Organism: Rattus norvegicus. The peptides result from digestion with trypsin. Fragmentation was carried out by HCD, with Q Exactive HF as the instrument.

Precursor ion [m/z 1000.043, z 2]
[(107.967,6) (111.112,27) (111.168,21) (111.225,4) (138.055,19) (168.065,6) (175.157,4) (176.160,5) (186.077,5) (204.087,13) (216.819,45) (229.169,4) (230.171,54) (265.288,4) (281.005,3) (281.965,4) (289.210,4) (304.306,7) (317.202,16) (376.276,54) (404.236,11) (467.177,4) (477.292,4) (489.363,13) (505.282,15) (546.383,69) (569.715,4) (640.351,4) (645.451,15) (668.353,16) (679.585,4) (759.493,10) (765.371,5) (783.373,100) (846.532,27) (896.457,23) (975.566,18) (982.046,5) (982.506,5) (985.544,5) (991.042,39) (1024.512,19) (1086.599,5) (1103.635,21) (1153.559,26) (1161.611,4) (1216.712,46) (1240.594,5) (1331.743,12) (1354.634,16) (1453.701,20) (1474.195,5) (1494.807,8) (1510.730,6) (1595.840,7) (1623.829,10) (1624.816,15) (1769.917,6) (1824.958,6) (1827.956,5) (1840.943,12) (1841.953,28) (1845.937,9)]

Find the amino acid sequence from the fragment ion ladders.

Given a precursor m/z of 1000.043 and a charge of 2+, the neutral mass equals 1998.071 Da.

For the y series, read from the C-terminus and start from water plus a proton (19.018):
y1 376.276: +357.258 = K(+229.16)
y2 489.363: +113.087 = L/I
y3 546.383: +57.020 = G
y4 645.451: +99.068 = V
y5 759.493: +114.042 = N
y6 846.532: +87.039 = S
y7 975.566: +129.034 = E
y8 1103.635: +128.069 = Q
y9 1216.712: +113.077 = L/I
y10 1331.743: +115.031 = D
y11 1494.807: +163.064 = Y
y12 1595.840: +101.033 = T
From the last y ion to the intact peptide (MH+): 403.24 = tentatively S + S, after taking off the terminal +229.16

b series | from N-terminus | start H+ (1.007):
b1 317.202: +316.195 = S with the terminal +229.16
b2 404.236: +87.034 = S
b3 505.282: +101.046 = T
b4 668.353: +163.071 = Y
b5 783.373: +115.020 = D
b6 896.457: +113.084 = L/I
b7 1024.512: +128.055 = Q
b8 1153.559: +129.047 = E
b9 1240.594: +87.035 = S
b10 1354.634: +114.040 = N
b11 1453.701: +99.067 = V
b12 1510.730: +57.029 = G
b13 1623.829: +113.099 = L/I
Mass difference, last b ion to MH+ minus H2O: 357.24 = K(+229.16)

Peptide: [TMT6plex]-SSTYDLQESNVGLK[TMT6plex] | calculated mass: 1998.068 Da. The mass differences alone cannot distinguish L from I.

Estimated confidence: 99%
Peak assignments: 230.17: tag ion, 289.21: a_1, 317.20: b_1, 376.28: y_1, 404.24: b_2, 467.18: int(STYD), 477.29: a_3, 489.36: y_2, 505.28: b_3, 546.38: y_3, 640.35: a_4, 645.45: y_4, 668.35: b_4, 759.49: y_5, 765.37: b_5-18, 783.37: b_5, 846.53: y_6, 896.46: b_6, 975.57: y_7, 991.04: prec-18(2+), 1024.51: b_7, 1086.60: y_8-17, 1103.64: y_8, 1153.56: b_8, 1216.71: y_9, 1240.59: b_9, 1331.74: y_10, 1354.63: b_10, 1453.70: b_11, 1494.81: y_11, 1510.73: b_12, 1595.84: y_12, 1623.83: b_13